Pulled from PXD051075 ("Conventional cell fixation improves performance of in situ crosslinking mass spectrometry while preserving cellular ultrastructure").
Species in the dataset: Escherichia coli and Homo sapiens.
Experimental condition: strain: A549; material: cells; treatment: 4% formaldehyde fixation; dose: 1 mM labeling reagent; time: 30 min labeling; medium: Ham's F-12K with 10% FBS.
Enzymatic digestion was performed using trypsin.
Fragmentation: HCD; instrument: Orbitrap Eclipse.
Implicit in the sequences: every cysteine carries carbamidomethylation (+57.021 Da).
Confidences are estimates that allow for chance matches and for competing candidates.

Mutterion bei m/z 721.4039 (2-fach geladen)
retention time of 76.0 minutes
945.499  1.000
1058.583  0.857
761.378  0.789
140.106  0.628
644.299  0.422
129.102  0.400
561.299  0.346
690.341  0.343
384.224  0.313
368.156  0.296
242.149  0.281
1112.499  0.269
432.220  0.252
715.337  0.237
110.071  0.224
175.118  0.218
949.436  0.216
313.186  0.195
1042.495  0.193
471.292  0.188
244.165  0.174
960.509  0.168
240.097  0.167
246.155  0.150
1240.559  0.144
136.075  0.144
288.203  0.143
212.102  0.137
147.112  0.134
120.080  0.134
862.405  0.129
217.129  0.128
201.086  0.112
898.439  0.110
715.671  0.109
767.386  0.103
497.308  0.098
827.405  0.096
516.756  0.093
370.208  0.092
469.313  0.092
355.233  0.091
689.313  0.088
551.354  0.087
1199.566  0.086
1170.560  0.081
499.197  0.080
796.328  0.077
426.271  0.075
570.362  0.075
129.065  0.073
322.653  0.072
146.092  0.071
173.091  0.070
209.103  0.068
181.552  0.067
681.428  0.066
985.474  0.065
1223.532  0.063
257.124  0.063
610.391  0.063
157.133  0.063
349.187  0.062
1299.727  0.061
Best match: AAGK(+56.03)LK(+56.03)AEGSEIR (highly likely)
Mods: propionylation on K4 and propionylation on K6
Elemental formula: C62H108N18O21
Calculated mass: 1440.7936 Da
Precursor error: -0.3 ppm
Explained intensity: 39%
Source protein: Protein disulfide-isomerase (P4HB, P07237)
Observed mass: 1440.793 Da
Fragment ions:
175.118	y1
288.203	y2
313.186	internal-AGK(+56.03)
355.233	internal-GK(+56.03)L
384.224	b4
426.271	internal-AGK(+56.03)L
469.313	a5
497.308	b5
561.299	y5
681.428	b6
690.341	y6
761.378	y7
945.499	y8
1058.583	y9
1299.727	y11